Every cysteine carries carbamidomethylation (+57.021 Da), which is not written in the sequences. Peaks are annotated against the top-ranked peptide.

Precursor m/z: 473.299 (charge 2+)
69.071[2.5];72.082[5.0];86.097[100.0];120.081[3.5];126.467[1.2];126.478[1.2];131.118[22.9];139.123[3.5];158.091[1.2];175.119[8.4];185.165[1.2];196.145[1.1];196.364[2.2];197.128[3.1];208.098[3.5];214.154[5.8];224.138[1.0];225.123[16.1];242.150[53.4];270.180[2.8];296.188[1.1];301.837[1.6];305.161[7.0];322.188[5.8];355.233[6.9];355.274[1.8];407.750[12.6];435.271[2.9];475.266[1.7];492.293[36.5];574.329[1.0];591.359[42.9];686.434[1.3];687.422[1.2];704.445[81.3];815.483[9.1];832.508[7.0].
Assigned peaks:
y1 175.119
y2 322.188
y3 435.271
y4 492.293
y5 591.359
y5^2 296.188
y6 704.445
y7 832.508
b2 242.150
b3 355.233
y1-17 158.091
y2-17 305.161
y4-17 475.266
y5-17 574.329
y6-17 687.422
y7-17 815.483
b2-18 224.138
b2-17 225.123
a2 214.154
int(LVG) 270.180
immonium V 72.082
immonium L/I 86.097
immonium F 120.081
Candidates:
1) IQLVGIFR (confidence 0.99)
Molecular formula: C45H76N12O10
Backbone bonds with an ion: 7 of 7
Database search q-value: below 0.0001
Source protein: DNA replication licensing factor MCM3 (SMACR_01848, A0A8S9A313)
Location: 238-245
Order not fixed by the main ion series: none

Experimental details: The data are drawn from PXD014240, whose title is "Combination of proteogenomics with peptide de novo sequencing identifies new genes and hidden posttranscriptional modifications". organism=Sordaria macrospora. Recorded for this sample: strain: R19027 (wild type); genotype: wild type; genome: PRJNA391581; material: mycelium; time: 7 days; medium: BMM liquid medium; method: trypsin digestion, pH 8. Digestion protease: trypsin.